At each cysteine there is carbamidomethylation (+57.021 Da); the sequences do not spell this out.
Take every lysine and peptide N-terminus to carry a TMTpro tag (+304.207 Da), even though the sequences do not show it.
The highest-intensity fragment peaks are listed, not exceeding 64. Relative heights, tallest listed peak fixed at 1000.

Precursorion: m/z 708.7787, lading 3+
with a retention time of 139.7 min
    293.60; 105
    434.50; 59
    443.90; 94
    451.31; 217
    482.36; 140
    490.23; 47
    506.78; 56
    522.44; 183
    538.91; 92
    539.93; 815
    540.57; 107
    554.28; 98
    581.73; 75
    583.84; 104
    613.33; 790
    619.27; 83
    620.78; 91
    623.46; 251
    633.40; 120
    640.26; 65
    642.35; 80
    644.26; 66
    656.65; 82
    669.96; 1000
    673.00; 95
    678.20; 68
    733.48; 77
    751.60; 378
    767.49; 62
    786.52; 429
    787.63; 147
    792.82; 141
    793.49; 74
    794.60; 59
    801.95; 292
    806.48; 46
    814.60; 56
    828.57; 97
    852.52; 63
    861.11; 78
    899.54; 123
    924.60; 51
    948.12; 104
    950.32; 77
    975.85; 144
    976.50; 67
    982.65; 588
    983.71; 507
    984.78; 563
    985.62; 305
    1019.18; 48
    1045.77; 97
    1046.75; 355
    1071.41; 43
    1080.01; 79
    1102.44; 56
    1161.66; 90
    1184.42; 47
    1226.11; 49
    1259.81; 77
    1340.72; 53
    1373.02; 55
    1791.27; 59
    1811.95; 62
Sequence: KIIDFIYTAK
Estimated confidence: firm, 99%
Molecular formula: C83[13C]21H169N15[15N]6O24
Monoisotopic mass: 2123.3176 Da
Error: -1.6 ppm
Explained intensity: 50%
Residues whose order the peaks leave open: K1-I3
Annotated peaks:
    293.60; 105 ?
    434.50; 59 ?
    443.90; 94 ?
    451.31; 217 y1
    482.36; 140 b3^2
    490.23; 47 ?
    506.78; 56 ?
    522.44; 183 y2
    538.91; 92 ?
    539.93; 815 b4^2
    540.57; 107 ?
    554.28; 98 ?
    581.73; 75 ?
    583.84; 104 ?
    613.33; 790 b5^2
    619.27; 83 ?
    620.78; 91 ?
    623.46; 251 y3
    633.40; 120 ?
    640.26; 65 ?
    642.35; 80 ?
    644.26; 66 ?
    656.65; 82 ?
    669.96; 1000 b6^2
    673.00; 95 ?
    678.20; 68 ?
    733.48; 77 ?
    751.60; 378 b7^2
    767.49; 62 ?
    786.52; 429 y4
    787.63; 147 y4 iso1
    792.82; 141 ?
    793.49; 74 ?
    794.60; 59 ?
    801.95; 292 b8^2
    806.48; 46 ?
    814.60; 56 ?
    828.57; 97 b9-18^2
    852.52; 63 ?
    861.11; 78 ?
    899.54; 123 y5
    924.60; 51 ?
    948.12; 104 ?
    950.32; 77 ?
    975.85; 144 ?
    976.50; 67 ?
    982.65; 588 ?
    983.71; 507 ?
    984.78; 563 ?
    985.62; 305 ?
    1019.18; 48 ?
    1045.77; 97 ?
    1046.75; 355 y6
    1071.41; 43 ?
    1080.01; 79 ?
    1102.44; 56 ?
    1161.66; 90 y7
    1184.42; 47 ?
    1226.11; 49 ?
    1259.81; 77 ?
    1340.72; 53 ?
    1373.02; 55 ?
    1791.27; 59 ?
    1811.95; 62 ?

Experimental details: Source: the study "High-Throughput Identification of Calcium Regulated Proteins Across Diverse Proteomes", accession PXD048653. The biological source of the sample is Homo sapiens. Sample details: strain: HEK293T; material: cell lysate, soluble fraction after heating; treatment: thermal gradient 42-62 °C (PISA); fraction: 2. The digesting enzyme was trypsin. These are CID spectra acquired on Orbitrap Eclipse. Low-resolution MS/MS; allow 0.5 m/z on fragment masses.